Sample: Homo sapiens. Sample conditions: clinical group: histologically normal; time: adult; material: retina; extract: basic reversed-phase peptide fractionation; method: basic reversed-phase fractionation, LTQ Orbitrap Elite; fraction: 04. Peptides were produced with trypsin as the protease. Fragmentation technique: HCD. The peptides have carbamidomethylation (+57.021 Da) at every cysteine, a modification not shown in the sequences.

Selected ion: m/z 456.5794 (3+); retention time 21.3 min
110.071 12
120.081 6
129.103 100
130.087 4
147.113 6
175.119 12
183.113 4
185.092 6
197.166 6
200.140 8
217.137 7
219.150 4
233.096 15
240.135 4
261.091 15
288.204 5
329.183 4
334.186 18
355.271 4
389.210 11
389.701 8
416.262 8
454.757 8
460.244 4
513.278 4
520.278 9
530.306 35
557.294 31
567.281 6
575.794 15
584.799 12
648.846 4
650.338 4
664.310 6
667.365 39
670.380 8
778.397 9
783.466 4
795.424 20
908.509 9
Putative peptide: AKEMLQHNQLR (confident)
Chemical formula: C57H98N20O17S | Theoretical neutral mass: 1366.7140 Da | Precursor mass error: +1.8 ppm | Protein match: Retinol-binding protein 3 (RBP3, P10745) | Position in protein: 1226-1236 | Organism: Homo sapiens | Measured neutral mass: 1366.716 Da | Stretches of unproven order: none
Explained peaks: 110.071: immonium H, 175.119: y1, 183.113: b2-NH3, 200.140: b2, 233.096: internal EM-CO, 261.091: internal EM, 288.204: y2, 329.183: b3, 334.186: y5^2, 389.701: y6-NH3^2, 416.262: y3, 454.757: y7^2, 513.278: y4-NH3, 520.278: y8^2, 530.306: y4, 575.794: y9-H2O^2, 584.799: y9^2, 648.846: y10^2, 650.338: y5-NH3, 667.365: y5, 778.397: y6-NH3, 795.424: y6, 908.509: y7